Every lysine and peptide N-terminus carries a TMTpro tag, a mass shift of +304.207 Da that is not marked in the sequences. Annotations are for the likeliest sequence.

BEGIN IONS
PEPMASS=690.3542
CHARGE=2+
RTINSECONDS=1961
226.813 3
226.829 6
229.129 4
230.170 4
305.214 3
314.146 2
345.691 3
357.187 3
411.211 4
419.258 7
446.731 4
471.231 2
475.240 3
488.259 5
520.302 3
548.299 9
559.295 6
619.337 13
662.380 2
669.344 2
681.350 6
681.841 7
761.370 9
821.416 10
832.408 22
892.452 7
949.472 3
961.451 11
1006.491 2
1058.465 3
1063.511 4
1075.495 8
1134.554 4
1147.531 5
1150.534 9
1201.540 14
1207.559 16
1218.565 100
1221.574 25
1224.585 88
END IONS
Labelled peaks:
ion	m/z
y2-NH3	229.129
tag ion	305.214
y4-NH3	357.187
b1	419.258
y6-NH3	471.231
y6	488.259
a2	520.302
b2	548.299
y7	559.295
b3	619.337
precursor-H2O 2+	681.350
precursor-NH3 2+	681.841
y9	761.370
b5	821.416
y10	832.408
b6	892.452
b7	949.472
y11	961.451
b8	1006.491
b9	1063.511
b10	1134.554
Putative IDs:
#1 NEAAMAGGGAAR	confident
Modified residues: only the fixed ones; Elemental formula: C49[13C]7H95N17[15N]2O19S; Precursor error: -0.7 ppm; Matched intensity: 31%; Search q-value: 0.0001; Species: Bdellovibrio bacteriovorus; Residues the ladder does not order: A4-M5, A11-R12

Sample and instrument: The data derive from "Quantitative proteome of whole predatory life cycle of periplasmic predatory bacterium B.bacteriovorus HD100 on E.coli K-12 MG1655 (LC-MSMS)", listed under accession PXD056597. The origin of the sample is Bdellovibrio bacteriovorus HD100. Sample details: strain: HD100 and K-12 MG1655; material: cell pellet; genotype: wild type; medium: Ca/HEPES buffer. The digestion used trypsin. The mass spectrometer was Orbitrap Fusion Lumos.